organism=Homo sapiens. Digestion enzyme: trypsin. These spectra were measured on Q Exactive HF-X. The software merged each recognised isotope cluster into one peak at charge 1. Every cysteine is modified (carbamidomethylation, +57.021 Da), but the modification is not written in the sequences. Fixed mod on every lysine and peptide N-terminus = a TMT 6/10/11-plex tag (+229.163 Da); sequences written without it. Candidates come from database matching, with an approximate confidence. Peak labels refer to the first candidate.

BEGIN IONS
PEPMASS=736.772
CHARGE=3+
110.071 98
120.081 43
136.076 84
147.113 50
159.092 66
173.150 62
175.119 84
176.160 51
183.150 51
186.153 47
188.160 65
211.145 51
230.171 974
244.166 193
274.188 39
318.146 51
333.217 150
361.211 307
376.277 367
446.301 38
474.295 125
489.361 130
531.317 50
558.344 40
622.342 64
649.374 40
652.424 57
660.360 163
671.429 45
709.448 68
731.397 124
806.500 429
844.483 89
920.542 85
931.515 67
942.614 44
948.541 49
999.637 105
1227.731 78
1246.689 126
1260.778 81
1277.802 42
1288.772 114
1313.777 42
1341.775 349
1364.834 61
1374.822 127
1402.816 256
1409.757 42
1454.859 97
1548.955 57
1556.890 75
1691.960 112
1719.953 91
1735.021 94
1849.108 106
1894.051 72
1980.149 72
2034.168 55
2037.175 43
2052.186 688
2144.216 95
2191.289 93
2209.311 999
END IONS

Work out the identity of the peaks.
376.277 y1, 489.361 y2, 652.424 y3, 709.448 y4, 806.500 y5, 920.542 y6, 1277.802 y7, 1364.834 y8, 1548.955 y10, 1735.021 y12, 361.211 b1, 474.295 b2, 531.317 b3, 660.360 b4, 731.397 b5, 844.483 b6, 931.515 b7, 1288.772 b8, 1402.816 b9, 1556.890 b11, 1719.953 b12, 1260.778 y7-NH3, 333.217 a1, 446.301 a2, 1374.822 a9, 1691.960 a12, 318.146 int(PGY), 136.076 Y immonium, 230.171 intact tag

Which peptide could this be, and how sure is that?
MLGEALSKNPGYIK, 99%

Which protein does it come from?
Prohibitin-2 (PHB2, Q99623), residues 237 to 250.